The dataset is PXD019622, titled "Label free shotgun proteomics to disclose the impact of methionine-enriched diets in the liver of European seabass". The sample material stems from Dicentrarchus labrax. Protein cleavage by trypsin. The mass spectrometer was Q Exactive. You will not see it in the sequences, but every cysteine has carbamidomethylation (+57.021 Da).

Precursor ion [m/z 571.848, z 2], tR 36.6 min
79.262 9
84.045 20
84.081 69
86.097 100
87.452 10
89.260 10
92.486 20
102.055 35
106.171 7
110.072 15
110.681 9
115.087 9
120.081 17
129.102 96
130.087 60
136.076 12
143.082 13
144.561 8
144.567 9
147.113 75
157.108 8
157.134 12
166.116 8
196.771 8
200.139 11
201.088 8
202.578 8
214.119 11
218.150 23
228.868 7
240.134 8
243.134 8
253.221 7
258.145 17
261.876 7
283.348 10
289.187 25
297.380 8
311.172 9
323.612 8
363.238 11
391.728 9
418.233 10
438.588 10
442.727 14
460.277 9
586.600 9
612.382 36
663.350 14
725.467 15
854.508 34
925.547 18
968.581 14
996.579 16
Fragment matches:
147.113 → y1+
218.150 → y2+
289.187 → y3+
418.233 → y4+
612.382 → b5+
725.467 → b6+
363.238 → b6++
854.508 → b7+
925.547 → b8+
996.579 → b9+
129.102 → y1-H2O+
130.087 → y1-NH3+
200.139 → y2-H2O+
968.581 → y9-H2O+
115.087 → AA-CO internal
143.082 → AA internal
201.088 → EA internal
243.134 → LE internal
84.045 → Imm-E-H2O
84.081 → Imm-K-NH3
86.097 → Imm-L/I
102.055 → Imm-E
Peptide matches:
#1 RLLTQLEAAK (secure)
Mods: none | Molecular formula: C50H91N15O15 | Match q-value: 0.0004 | Source protein: Dynactin 2 (p50) (dctn2, A0A8C4FBU0) | Location: 176-185 | Protein's organism: Dicentrarchus labrax | Neutral mass: 1141.681 Da